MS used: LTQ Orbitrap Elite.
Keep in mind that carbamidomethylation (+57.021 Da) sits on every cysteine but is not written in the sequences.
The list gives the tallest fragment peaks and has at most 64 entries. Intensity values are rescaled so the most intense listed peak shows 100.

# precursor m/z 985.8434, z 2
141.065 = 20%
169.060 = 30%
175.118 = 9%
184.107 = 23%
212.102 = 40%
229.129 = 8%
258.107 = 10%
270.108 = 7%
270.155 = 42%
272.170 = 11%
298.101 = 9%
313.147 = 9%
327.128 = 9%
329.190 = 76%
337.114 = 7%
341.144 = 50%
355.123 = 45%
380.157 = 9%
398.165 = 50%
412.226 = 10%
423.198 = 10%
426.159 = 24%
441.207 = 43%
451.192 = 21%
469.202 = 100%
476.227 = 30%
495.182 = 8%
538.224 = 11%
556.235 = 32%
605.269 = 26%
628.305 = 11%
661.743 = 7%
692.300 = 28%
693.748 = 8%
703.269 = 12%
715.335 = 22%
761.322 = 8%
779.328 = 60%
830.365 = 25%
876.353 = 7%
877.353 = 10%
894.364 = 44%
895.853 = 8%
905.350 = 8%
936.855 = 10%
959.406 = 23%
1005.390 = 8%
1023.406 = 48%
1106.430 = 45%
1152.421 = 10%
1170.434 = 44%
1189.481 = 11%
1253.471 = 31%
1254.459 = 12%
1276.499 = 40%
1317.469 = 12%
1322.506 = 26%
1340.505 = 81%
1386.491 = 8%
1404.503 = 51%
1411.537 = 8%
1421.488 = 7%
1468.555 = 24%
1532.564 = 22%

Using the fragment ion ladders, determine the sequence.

Neutral mass 1969.672 Da (precursor m/z 985.8434, 2+).

y ladder, read from the C-terminal end, beginning with water plus a proton (19.018):
y1 175.118: +156.100 = R
y2 272.170: +97.052 = P
y3 329.190: +57.020 = G
y4 476.227: +147.037 = M(+15.99)
y5 605.269: +129.042 = E
y6 692.300: +87.031 = S
y7 779.328: +87.028 = S
y8 894.364: +115.036 = D
y9 1023.406: +129.042 = E
y10 1170.434: +147.028 = M(+15.99)
y11 1317.469: +147.035 = M(+15.99)
y12 1404.503: +87.034 = S
y ion 1532.564: +128.061 = a gap (could be Q, or A + G, in either order)
Subtracting the last y ion from MH+: 438.12 = residues left unassigned

The steps fix [438.12][128.061]SM[Oxidation]M[Oxidation]EDSSEM[Oxidation]GPR, where a mass stands for residues that they leave open.

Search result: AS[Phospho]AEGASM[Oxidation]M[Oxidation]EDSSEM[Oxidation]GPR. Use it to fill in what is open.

The gap of 438.12 is AS[Phospho]AE, calculated 438.115.
The gap of 128.061 is GA, calculated 128.059.
Peptide mass: 1969.674 Da (calculated).

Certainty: 99%
Fragment annotation:
b2-H3PO4 141.07
y1 175.12
b3-H3PO4 212.10
internal AEG 258.11
y2 272.17
y3 329.19
b4-H3PO4 341.14
b5-H3PO4 398.17
y4-CH4SO 412.23
b6-H3PO4 469.20
y4 476.23
b7-H3PO4 556.24
y5 605.27
y6-CH4SO 628.31
y6 692.30
y12-H2O²⁺ 693.75
b8-H3PO4 703.27
y7-CH4SO 715.34
y7-H2O 761.32
y7 779.33
y8-CH4SO 830.37
y8-H2O 876.35
y8 894.36
prec-H3PO4²⁺ 936.86
y9-CH4SO 959.41
y9-H2O 1005.39
y9 1023.41
y10-CH4SO 1106.43
y10-H2O 1152.42
y10 1170.43
y11-CH4SO 1253.47
y11-CH4SO 13C 1254.46
y11 1317.47
y12-CH4SO 1340.51
y12-H2O 1386.49
y12 1404.50
y13-CH4SO 1411.54
y14-CH4SO 1468.56
y14 1532.56